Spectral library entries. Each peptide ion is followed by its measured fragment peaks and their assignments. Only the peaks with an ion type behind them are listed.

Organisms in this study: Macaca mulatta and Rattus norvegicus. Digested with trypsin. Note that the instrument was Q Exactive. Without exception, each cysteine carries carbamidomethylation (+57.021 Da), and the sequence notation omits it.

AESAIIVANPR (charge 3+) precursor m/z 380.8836
84.045 ... 2% = imm. E-H2O / 86.097 ... 100% = imm. L/I / 102.055 ... 2% = imm. E /
171.114 ... 3% = internal VA / 173.092 ... 1% = a2 / 175.119 ... 5% = y1 /
201.087 ... 2% = b2 / 255.144 ... 4% = y2-NH3 / 270.109 ... 3% = b3-H2O /
272.172 ... 4% = y2 / 288.120 ... 2% = b3 / 341.145 ... 5% = b4-H2O /
359.155 ... 3% = b4 / 369.188 ... 2% = y3-NH3 / 386.214 ... 3% = y3 /
457.252 ... 12% = y4 / 472.238 ... 3% = b5 / 556.320 ... 9% = y5 /
669.407 ... 2% = y6
Probability correct: 0.99

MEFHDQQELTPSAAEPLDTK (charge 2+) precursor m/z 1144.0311
183.149 ... 1% = internal PL-CO / 211.144 ... 3% = internal PL / 230.149 ... 5% = y2-H2O /
238.118 ... 3% = internal PSA-H2O / 248.160 ... 34% = y2 / 253.092 ... 6% = internal HD /
256.129 ... 3% = internal PSA / 257.139 ... 4% = internal FH-CO / 261.090 ... 3% = b2 /
285.133 ... 5% = internal FH / 326.170 ... 16% = internal PLD / 345.175 ... 3% = y3-H2O /
363.186 ... 15% = y3 / 381.148 ... 2% = internal HDQ / 400.161 ... 8% = internal FHD /
427.219 ... 9% = internal PLDT / 456.208 ... 9% = internal PSAAE / 476.268 ... 3% = y4 /
517.222 ... 11% = a4 / 528.218 ... 1% = internal FHDQ / 545.215 ... 11% = b4 /
555.313 ... 11% = y5-H2O / 573.323 ... 100% = y5 / 660.242 ... 25% = b5 /
684.356 ... 7% = y6-H2O / 702.363 ... 10% = y6 / 760.307 ... 3% = a6 /
770.292 ... 1% = b6-H2O / 773.404 ... 10% = y7 / 788.302 ... 15% = b6 /
844.442 ... 6% = y8 / 888.367 ... 2% = a7 / 916.358 ... 17% = b7 /
931.470 ... 3% = y9 / 940.451 ... 3% = y17^2 / 940.950 ... 5% = y17^2 isotope /
1010.519 ... 5% = y10-H2O / 1028.526 ... 56% = y10 / 1045.401 ... 23% = b8 /
1111.556 ... 1% = y11-H2O / 1129.570 ... 19% = y11 / 1135.519 ... 3% = precursor-NH3^2 /
1141.464 ... 3% = b9-NH3 / 1158.484 ... 24% = b9 / 1231.534 ... 1% = a10 /
1241.524 ... 29% = b10-H2O / 1259.534 ... 30% = b10 / 1353.691 ... 2% = y13-H2O /
1371.703 ... 9% = y13 / 1443.622 ... 1% = b12 / 1496.646 ... 1% = b13-H2O /
1499.749 ... 3% = y14 / 1514.654 ... 3% = b13 / 1567.678 ... 1% = b14-H2O /
1585.682 ... 5% = b14 / 1610.794 ... 5% = y15-NH3 / 1627.822 ... 4% = y15 /
1686.730 ... 1% = a15 / 1697.714 ... 4% = b15-NH3 / 1714.730 ... 16% = b15 /
1742.833 ... 9% = y16 / 2039.904 ... 4% = b18
Probability correct: 0.99

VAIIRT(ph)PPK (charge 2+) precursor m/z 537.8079
84.081 ... 44% = imm. K-NH3 / 86.097 ... 76% = imm. L/I / 129.102 ... 48% = y1-H2O /
130.086 ... 8% = y1-NH3 / 143.117 ... 42% = a2 / 147.112 ... 18% = y1 /
153.101 ... 2% = b2-H2O / 157.133 ... 5% = internal AI-CO / 171.112 ... 45% = b2 /
185.127 ... 3% = internal AI / 195.112 ... 2% = internal PP / 226.154 ... 8% = y2-H2O /
244.164 ... 39% = y2 / 284.195 ... 18% = b3 / 323.207 ... 7% = y3-H2O /
338.122 ... 5% = internal RT(ph) / 341.216 ... 100% = y3 / 367.237 ... 3% = b7-H3PO4^2 /
403.763 ... 15% = y7-H3PO4^2 / 424.252 ... 6% = y4-H3PO4 / 439.284 ... 15% = y8-H3PO4^2 /
451.204 ... 6% = internal IRT(ph) / 452.751 ... 7% = y7^2 / 488.271 ... 7% = y8^2 /
488.818 ... 38% = precursor-H3PO4^2 / 553.382 ... 10% = b5 / 564.285 ... 10% = internal IIRT(ph) /
580.351 ... 14% = y5-H3PO4 / 636.415 ... 90% = b6-H3PO4 / 678.323 ... 5% = y5 /
693.436 ... 36% = y6-H3PO4 / 733.463 ... 7% = b7-H3PO4 / 734.393 ... 10% = b6 /
791.410 ... 9% = y6 / 806.520 ... 35% = y7-H3PO4 / 877.555 ... 26% = y8-H3PO4 /
904.494 ... 9% = y7
Probability correct: 0.99

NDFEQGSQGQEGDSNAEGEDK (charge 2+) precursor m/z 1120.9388
202.079 ... 8% = a2 / 230.075 ... 42% = b2 / 240.096 ... 12% = internal EQ-H2O /
258.107 ... 14% = internal EQ / 262.138 ... 39% = y2 / 277.117 ... 33% = internal FE /
315.127 ... 9% = internal EQG / 360.116 ... 11% = b3-NH3 / 373.171 ... 9% = y3-H2O /
377.144 ... 87% = b3 / 448.202 ... 94% = y4 / 506.186 ... 36% = b4 /
577.242 ... 42% = y5 / 648.279 ... 34% = y6 / 762.322 ... 27% = y7 /
849.350 ... 65% = y8 / 1021.400 ... 84% = y10 / 1150.442 ... 56% = y11 /
1261.487 ... 14% = y12-NH3 / 1278.507 ... 11% = y12 / 1335.522 ... 100% = y13 /
1446.554 ... 32% = y14-NH3 / 1463.594 ... 14% = y14 / 1550.607 ... 31% = y15 /
1590.622 ... 14% = y16-NH3 / 1607.639 ... 66% = y16
Probability correct: 0.90